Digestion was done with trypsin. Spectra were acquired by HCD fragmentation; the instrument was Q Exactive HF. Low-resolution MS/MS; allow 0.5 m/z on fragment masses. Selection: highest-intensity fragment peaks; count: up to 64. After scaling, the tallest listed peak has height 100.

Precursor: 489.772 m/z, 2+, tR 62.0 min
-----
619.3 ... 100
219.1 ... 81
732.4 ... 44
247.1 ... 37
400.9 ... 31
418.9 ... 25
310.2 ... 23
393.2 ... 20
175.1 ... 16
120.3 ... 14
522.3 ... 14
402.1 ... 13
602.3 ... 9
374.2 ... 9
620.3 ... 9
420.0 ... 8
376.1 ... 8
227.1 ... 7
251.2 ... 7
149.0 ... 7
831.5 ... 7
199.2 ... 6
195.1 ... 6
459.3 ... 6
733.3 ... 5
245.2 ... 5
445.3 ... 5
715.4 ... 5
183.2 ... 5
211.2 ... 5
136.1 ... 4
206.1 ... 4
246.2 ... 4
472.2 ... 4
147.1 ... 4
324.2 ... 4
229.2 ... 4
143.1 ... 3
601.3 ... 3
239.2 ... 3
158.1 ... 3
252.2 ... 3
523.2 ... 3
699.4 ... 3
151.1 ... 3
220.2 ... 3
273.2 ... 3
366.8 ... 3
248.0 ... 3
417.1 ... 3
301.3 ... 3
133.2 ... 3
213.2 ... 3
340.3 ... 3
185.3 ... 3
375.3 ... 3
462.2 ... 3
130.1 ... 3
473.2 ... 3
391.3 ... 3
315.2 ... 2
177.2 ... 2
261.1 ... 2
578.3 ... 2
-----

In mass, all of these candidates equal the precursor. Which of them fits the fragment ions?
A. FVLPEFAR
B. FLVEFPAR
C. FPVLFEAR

A

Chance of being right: 99%
Explained peaks: y1 at 175.1, y3 at 393.2, y4 at 522.3, y5 at 619.3, y5^2+ at 310.2, y6 at 732.4, y7 at 831.5, b2 at 247.1, y1-NH3 at 158.1, y3-NH3 at 376.1, y5-H2O at 601.3, y5-NH3 at 602.3, a2 at 219.1, y4 isotope at 523.2, y5 isotope at 620.3